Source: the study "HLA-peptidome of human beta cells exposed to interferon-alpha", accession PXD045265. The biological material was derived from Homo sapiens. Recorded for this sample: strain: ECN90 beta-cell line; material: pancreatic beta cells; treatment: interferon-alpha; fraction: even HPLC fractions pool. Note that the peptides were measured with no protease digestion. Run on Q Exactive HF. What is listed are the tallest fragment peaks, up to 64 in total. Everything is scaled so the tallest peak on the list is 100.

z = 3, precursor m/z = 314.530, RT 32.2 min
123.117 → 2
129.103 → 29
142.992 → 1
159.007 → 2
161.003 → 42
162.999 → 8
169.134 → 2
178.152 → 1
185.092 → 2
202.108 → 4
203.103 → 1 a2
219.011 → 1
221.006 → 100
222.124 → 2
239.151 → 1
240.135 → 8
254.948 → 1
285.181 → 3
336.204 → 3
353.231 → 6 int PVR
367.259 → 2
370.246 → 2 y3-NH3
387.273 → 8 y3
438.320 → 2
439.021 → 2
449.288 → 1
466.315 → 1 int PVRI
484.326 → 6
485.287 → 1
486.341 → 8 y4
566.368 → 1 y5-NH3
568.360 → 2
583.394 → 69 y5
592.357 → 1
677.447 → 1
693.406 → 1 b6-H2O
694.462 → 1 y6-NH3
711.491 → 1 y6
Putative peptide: TEKPVRIV (high, 99%)
Mods: none; Molecular formula: C42H76N12O12; Monoisotopic mass: 940.5706 Da; Protein match: Activating signal cointegrator 1 complex subunit 3 (ASCC3, Q8N3C0); Precursor neutral mass: 940.568 Da; Stretches of unproven order: T1-E2, R6-V8